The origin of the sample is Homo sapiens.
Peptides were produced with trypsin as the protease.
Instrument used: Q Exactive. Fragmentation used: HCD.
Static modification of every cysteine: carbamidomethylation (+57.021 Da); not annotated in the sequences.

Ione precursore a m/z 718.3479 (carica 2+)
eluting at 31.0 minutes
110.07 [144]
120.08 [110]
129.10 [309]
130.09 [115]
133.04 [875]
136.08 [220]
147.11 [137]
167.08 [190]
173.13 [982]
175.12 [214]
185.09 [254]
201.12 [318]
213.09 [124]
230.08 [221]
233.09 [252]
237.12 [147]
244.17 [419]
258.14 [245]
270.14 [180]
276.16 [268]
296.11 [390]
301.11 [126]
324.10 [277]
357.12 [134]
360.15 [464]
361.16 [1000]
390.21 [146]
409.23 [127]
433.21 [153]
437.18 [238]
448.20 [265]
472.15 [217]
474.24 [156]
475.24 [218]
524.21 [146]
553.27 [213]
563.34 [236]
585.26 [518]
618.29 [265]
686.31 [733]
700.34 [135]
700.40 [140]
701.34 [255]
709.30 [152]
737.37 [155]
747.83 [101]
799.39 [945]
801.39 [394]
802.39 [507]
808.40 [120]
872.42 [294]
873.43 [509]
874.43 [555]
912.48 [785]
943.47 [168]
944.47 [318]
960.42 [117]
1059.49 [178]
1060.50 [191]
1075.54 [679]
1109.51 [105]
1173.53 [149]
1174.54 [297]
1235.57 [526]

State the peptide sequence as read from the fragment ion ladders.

With m/z 718.3479 and charge 2+, the precursor has a neutral mass of 1434.681 Da.

y ions: C-terminus first, starting mass water plus a proton (19.018):
y1 147.11: +128.09 = K
y2 276.16: +129.05 = E
y4 448.20: +172.04 = a gap that may be D + G (this step gives no order)
y5 585.26: +137.06 = H
y6 686.31: +101.05 = T
y7 799.39: +113.08 = L/I
y8 912.48: +113.09 = L/I
y9 1075.54: +163.06 = Y
y10 1235.57: +160.03 = C(+57.02)
Gap between the last y ion and the whole peptide (MH+): 200.12 = a gap that may be L/I + S, or T + V (this step gives no order)

Take a proton (1.007) as the start and read the b series from the N-terminus:
b2 201.12: +200.11 = a gap that may be L/I + S, or T + V (this step gives no order)
b3 361.16: +160.04 = C(+57.02)

These steps get as far as [200.11 Da]CYLLTH[172.04 Da]EK, leaving the gaps open. Mass does not tell L from I, so L stands for either.

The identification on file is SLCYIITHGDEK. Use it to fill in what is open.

Gap 200.11 -> SL (200.116)
Gap 172.04 -> GD (172.048)
Total: 1434.681 Da calculated, 1434.681 Da from the precursor.

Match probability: 0.99
Marked peaks:
  110.07 immonium H
  129.10 y1-H2O
  130.09 y1-NH3
  133.04 immonium C(cam)
  136.08 immonium Y
  147.11 y1
  173.13 a2
  201.12 b2
  258.14 y2-H2O
  276.16 y2
  296.11 CY-CO internal
  324.10 CY internal
  361.16 b3
  437.18 LCY internal
  448.20 y4
  585.26 y5
  618.29 y10++
  686.31 y6
  799.39 y7
  912.48 y8
  1075.54 y9
  1235.57 y10
Apparently also in the isolation window: EMNDAATFYTNR/2 at m/z 716.81, with y1 175.12, y3 390.21, y4 553.27, y5 700.34, y6 801.39, y7 872.42, y8 943.47